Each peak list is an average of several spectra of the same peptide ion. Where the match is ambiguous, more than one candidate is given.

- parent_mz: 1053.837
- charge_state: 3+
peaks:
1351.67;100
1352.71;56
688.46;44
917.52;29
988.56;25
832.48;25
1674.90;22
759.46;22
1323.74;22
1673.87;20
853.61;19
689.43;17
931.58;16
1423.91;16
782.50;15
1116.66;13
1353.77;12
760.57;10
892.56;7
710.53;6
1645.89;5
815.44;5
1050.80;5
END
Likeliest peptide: RTWSWDVSGFEPPQPATTQAASAPTAM(ox)PR (90%)
Annotated peaks:
y6 688.46
y6 M+1 689.43
y7 759.46
y7 M+1 760.57
b6-NH3 815.44
b6 832.48
y9 917.52
b7 931.58
y10 988.56
y11 1116.66
a11 1323.74
b11 1351.67
b11 M+1 1352.71
a14 1645.89
b14 1673.87
b14 M+1 1674.90

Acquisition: The sample was sourced from Zea mays. Peptide fragmentation: HCD. Fragment masses are of low resolution, good to about 0.5 m/z.